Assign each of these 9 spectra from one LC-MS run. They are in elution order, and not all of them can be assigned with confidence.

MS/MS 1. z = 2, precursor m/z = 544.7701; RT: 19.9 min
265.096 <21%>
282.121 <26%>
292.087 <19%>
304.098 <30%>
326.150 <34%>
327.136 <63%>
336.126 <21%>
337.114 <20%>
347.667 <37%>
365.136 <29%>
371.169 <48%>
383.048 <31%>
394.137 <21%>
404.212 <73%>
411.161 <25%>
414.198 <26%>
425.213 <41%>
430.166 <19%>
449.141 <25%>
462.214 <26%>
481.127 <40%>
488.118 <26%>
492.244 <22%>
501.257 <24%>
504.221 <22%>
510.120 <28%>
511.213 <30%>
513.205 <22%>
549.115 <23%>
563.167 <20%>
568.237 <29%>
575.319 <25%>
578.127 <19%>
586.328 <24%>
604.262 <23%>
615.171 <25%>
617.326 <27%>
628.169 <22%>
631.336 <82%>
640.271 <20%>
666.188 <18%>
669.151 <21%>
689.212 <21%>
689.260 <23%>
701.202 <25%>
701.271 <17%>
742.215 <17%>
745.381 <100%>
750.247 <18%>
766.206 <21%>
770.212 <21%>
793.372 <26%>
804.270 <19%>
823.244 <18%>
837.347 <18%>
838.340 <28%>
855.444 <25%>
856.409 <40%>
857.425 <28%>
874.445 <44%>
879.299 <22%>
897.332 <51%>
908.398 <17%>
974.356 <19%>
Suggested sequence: SQQNGAVDAAK
Conf.: very likely
Competing matches: none in contention
Intensity explained: 29% | Residues the ladder does not order: G5-V7, D8-K11
Fragment ions:
mz,ion
326.15,b3-18
327.14,b3-17
371.17,int QQN
404.21,y4
492.24,y10-18^2+
501.26,y10^2+
568.24,b6-18
631.34,y7
745.38,y8
855.44,y9-18
856.41,y9-17

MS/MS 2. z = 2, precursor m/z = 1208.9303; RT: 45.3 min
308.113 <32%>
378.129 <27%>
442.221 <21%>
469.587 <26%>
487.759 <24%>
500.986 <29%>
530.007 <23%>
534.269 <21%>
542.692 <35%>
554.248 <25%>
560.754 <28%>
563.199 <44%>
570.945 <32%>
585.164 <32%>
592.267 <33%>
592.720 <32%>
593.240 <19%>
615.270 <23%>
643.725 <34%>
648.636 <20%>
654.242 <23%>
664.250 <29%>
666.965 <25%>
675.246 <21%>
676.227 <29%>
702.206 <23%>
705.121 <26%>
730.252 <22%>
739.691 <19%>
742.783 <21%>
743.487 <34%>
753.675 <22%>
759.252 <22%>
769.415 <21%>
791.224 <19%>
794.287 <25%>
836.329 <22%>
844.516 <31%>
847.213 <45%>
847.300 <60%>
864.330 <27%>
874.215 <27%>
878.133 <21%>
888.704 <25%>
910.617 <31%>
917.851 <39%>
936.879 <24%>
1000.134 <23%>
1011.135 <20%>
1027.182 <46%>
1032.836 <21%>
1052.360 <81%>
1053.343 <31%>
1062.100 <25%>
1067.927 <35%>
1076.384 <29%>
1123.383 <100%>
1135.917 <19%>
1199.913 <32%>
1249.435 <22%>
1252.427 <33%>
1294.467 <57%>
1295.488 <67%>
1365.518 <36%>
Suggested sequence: DDFANETADDAEAGDSEEEEEE
Conf.: very likely
Competing matches: none in contention
Intensity explained: 27% | Residues the ladder does not order: D1-F3, A4-N5, E6-A8, D9-A11, G14-E22
Fragment ions:
mz,ion
378.13,b3
563.20,b5
847.30,b8-17
864.33,b8
1052.36,y9
1076.38,b10-18
1123.38,y10
1199.91,precursor-18^2+
1252.43,y11
1294.47,b12
1365.52,b13

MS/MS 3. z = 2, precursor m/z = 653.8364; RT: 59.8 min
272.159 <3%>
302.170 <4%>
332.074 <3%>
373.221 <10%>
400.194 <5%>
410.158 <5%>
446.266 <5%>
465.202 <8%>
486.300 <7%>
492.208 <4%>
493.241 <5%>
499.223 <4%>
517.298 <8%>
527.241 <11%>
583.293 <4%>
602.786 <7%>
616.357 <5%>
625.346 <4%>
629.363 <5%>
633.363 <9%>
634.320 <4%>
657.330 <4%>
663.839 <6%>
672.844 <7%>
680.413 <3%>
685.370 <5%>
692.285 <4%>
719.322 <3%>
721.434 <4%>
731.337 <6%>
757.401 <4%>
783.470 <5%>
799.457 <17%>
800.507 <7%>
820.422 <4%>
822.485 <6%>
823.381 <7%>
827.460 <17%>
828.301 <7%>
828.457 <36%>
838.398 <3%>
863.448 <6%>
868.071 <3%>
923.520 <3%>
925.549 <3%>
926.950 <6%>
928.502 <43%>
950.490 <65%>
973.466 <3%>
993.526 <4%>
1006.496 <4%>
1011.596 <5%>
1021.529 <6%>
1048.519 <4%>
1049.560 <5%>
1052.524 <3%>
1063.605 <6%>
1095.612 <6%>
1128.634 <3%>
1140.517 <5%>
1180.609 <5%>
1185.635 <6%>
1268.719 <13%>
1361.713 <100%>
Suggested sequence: [Acetyl]-SQVSTEFIPTR
Conf.: near certain
Competing matches: none in contention
Intensity explained: 20% | Residues the ladder does not order: S1-Q2, T5-E6, P9-R11
Fragment ions:
mz,ion
373.22,y3
486.30,y4
527.24,b5-18
616.36,y5-17
633.36,y5
863.45,y7
950.49,y8
1049.56,y9

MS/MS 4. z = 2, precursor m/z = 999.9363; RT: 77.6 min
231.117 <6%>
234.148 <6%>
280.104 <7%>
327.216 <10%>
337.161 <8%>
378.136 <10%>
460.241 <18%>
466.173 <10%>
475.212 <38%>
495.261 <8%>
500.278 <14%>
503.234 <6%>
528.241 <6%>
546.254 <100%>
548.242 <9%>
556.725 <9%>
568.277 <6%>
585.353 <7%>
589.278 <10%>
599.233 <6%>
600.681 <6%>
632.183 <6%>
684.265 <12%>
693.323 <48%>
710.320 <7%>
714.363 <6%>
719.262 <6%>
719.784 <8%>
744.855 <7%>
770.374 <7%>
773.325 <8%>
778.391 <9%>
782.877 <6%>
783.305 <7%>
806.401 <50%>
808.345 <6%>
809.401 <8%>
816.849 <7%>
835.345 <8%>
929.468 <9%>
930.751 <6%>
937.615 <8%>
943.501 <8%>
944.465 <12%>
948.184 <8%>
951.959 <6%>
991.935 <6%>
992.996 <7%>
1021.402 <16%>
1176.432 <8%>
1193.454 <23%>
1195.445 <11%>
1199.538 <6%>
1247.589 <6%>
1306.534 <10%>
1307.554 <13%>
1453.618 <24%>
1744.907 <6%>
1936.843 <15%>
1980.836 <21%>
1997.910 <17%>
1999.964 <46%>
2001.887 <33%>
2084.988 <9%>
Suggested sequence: [Gln->pyro-Glu]-QTVYAFLGDGEMDEPESK
Conf.: near certain
Competing matches: none in contention
Intensity explained: 44% | Residues the ladder does not order: Q1-Y4, G8-D9, G10-E11, M12-D13, P15-E16, S17-K18
Fragment ions:
mz,ion
234.15,y2
460.24,y4
475.21,b4
495.26,int YAFL
528.24,b5-18
546.25,b5
589.28,y5
693.32,b6
806.40,b7
835.35,y7
1021.40,y9
1176.43,y11-17
1193.45,y11
1306.53,y12
1453.62,y13

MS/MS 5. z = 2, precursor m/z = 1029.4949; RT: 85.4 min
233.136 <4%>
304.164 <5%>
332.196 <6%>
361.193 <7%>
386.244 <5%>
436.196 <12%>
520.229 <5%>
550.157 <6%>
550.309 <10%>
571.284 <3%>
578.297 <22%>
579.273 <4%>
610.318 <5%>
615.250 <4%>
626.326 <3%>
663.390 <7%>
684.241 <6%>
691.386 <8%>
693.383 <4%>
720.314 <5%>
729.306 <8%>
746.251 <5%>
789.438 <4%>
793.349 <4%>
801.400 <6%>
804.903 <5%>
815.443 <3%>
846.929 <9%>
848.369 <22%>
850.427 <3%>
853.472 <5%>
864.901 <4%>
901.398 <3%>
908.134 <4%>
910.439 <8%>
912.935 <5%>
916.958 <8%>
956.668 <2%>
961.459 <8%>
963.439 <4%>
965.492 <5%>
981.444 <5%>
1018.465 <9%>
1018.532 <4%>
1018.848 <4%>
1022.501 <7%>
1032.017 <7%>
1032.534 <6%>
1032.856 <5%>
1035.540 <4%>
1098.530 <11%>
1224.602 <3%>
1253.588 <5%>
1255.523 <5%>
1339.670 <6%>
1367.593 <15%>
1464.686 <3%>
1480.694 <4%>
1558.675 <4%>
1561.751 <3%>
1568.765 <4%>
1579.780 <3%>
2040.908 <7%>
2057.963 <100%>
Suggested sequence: AFIM[Oxidation]VLDSFGIGATEDAER
Conf.: near certain
Competing matches: none in contention
Intensity explained: 29% | Residues the ladder does not order: A1-I3, D7-F9, G12-A13, T14-E15, D16-A17, E18-R19
Fragment ions:
mz,ion
304.16,y2
332.20,b3
550.31,a5
578.30,b5
663.39,a6
691.39,b6
720.31,y6
848.37,y8
961.46,y9
1018.47,y10
1022.50,b9-18
1367.59,y13
1480.69,y14
1561.75,y15-18
1568.77,b15
1579.78,y15

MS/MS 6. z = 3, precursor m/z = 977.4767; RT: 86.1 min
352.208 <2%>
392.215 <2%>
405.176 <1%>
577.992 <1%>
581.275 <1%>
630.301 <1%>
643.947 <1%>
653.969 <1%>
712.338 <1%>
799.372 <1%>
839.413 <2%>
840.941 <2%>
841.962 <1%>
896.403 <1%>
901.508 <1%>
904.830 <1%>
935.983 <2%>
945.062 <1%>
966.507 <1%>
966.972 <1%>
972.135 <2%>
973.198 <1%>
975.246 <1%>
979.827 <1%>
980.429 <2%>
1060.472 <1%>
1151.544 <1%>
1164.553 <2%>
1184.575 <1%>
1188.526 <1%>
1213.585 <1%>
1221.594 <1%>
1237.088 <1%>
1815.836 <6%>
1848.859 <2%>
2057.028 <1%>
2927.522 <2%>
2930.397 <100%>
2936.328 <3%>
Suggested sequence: ATGDIATVHHLPPTLM[Oxidation]AQWYFGDASSK
Conf.: toss-up
Competing matches: none in contention
Fragment ions:
mz,ion
392.22,y4
630.30,b7
935.98,b18^2+
1060.47,y9
1188.53,y10
1237.09,y22^2+
2057.03,b19
2930.40,precursor

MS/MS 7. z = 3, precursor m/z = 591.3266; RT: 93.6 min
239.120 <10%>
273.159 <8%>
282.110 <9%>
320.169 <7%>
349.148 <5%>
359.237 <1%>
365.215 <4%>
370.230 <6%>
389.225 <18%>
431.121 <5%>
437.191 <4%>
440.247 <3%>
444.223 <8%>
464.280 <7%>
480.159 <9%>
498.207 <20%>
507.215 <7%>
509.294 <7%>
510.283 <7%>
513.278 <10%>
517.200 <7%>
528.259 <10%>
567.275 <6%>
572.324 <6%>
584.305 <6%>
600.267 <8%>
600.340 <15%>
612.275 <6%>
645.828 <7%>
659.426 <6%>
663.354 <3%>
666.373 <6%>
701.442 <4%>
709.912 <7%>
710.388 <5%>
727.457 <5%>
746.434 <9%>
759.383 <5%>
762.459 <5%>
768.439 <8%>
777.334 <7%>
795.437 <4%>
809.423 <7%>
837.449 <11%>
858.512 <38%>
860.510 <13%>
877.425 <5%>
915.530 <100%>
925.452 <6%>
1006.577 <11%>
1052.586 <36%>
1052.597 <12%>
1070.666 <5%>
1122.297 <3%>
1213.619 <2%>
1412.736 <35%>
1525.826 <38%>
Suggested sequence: FVISLC[Carbamidomethyl]HGPAAFLALR
Conf.: very likely
Competing matches: none in contention
Intensity explained: 39% | Residues the ladder does not order: F1-V2, L5-C6, P9-L13, A14-R16
Fragment ions:
mz,ion
359.24,y3
498.21,int SLC[Carbamidomethyl]H
663.35,y12^2+
858.51,y8
915.53,y9
1052.60,y10
1412.74,y13
1525.83,y14

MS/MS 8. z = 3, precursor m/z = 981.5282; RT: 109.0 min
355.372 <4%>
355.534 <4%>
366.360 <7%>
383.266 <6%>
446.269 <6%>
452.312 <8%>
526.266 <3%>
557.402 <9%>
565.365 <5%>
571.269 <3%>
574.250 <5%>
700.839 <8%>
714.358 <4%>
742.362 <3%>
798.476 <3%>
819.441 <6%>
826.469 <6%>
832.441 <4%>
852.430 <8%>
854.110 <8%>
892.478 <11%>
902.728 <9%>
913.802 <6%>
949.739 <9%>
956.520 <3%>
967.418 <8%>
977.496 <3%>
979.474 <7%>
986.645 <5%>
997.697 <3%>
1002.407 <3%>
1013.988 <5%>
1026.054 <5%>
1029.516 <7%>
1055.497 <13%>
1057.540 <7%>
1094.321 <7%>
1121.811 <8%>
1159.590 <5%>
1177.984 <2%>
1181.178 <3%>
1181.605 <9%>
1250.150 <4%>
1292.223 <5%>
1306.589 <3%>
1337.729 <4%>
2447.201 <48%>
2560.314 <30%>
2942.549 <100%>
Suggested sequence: IGVILSGC[Carbamidomethyl]GVYDGSEIHEAVLTLLAISR
Conf.: toss-up
Competing matches: none in contention
Fragment ions:
mz,ion
383.27,b4
446.27,y4
565.37,b6-18
826.47,y15^2+
956.52,b10
979.47,b19^2+
2447.20,y23
2560.31,y24
2942.55,precursor

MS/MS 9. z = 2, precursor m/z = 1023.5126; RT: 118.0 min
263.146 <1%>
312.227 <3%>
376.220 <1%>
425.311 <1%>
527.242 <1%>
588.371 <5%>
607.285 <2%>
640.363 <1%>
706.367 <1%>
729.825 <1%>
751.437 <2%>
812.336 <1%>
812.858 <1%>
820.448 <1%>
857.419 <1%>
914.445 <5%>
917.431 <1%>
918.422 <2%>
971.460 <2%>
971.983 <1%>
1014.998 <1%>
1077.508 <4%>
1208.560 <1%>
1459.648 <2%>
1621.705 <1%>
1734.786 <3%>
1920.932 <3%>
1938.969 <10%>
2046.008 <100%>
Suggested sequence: VLVLYYSMYGHIETMAR
Conf.: near certain
Competing matches: none in contention
Intensity explained: 83% | Residues the ladder does not order: V1-L2, H11-I12, E13-R17
Fragment ions:
mz,ion
312.23,b3
376.22,int VLY
425.31,b4
588.37,b5
607.29,y5
729.83,y12^2+
751.44,b6
820.45,b7-18
857.42,y7
914.45,y8
917.43,y15^2+
1015.00,precursor-17^2+
1077.51,y9
1208.56,y10
1621.71,y13
1734.79,y14
2046.01,precursor

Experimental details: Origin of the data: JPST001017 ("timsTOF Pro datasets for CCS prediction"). Taxon: Escherichia coli. Tryptic digest of E. coli proteins, SCX StageTip fractionation, LC-MS/MS on timsTOF Pro with trapped ion mobility. The sample: run type: fraction series; extract: tryptic digest, SCX StageTip fractionation; fraction: SCX fraction 2. The proteins were cleaved with trypsin. Acquired on timsTOF Pro.